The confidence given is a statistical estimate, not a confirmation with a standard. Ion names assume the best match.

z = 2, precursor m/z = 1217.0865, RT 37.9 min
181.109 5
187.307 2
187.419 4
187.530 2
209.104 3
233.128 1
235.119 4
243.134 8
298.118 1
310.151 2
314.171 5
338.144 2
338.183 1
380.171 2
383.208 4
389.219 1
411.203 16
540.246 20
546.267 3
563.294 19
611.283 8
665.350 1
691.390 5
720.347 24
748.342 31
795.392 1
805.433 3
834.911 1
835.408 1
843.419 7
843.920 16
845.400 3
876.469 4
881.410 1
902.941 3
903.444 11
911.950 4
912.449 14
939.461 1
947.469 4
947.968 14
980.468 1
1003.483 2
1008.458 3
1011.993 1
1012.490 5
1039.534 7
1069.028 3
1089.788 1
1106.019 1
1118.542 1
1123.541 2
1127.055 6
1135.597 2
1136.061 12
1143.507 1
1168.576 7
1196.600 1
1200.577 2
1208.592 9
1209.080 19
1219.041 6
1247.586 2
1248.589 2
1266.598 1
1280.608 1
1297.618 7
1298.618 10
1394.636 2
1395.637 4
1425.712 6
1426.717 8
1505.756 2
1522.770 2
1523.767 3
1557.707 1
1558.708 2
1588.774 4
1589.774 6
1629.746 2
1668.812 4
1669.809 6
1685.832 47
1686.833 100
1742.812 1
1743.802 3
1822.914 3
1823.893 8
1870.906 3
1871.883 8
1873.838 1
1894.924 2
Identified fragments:
mz,ion
1685.83,y13
748.34,b6
720.35,a6
540.25,b4
563.29,y4
411.20,b3
903.44,y14-17(2+)
1298.62,y10 13C
243.13,internal IE
611.28,b5
1426.72,y11 13C
1039.53,y8
1297.62,y10
843.42,y13(2+)
1168.58,y9
1589.77,y12 13C
1669.81,y13-17 13C
1425.71,y11
181.11,internal AH-28
314.17,internal IEA
691.39,y5
383.21,a3
947.47,y15(2+)
911.95,y14(2+)
1668.81,y13-17
876.47,y7
1588.77,y12
235.12,internal HP
1395.64,b11 13C
805.43,y6
209.10,internal AH
546.27,y4-17
1008.46,b8
902.94,y14-18(2+)
845.40,b7
1394.64,b11
338.14,internal EAH
1248.59,b10-18 13C
1247.59,b10-18
1558.71,b12 13C
1003.48,y16-17(2+)
835.41,y13-17(2+) 13C
980.47,a8
389.22,internal PYK
298.12,b2
834.91,y13-17(2+)
1011.99,y16(2+)
338.18,y2
1118.54,b9-18
1557.71,b12
Proposed sequence: (-17.03)-QWIEAHPYKEEYANKPQRY 99%
Modifications: cyclisation to pyroglutamate on the N-terminus
Formula: C113H157N29O32
Theoretical neutral mass: 2432.1549 Da
Precursor error: +1.4 ppm
Intensity explained: 55%
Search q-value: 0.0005
Observed mass: 2432.158 Da
Order not shown by the fragments: Q1-W2, P16-Q17, R18-Y19

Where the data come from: Species: Hermetia illucens. Conditions of this sample: material: whole larvae; time: fifth-instar larvae, 24 h after challenge; treatment: untreated control; extract: 8 M urea lysate, ultrafiltration filtrate (peptides). The peptides were measured without protease digestion. Instrument used: Q Exactive HF-X. Fragmentation used: HCD.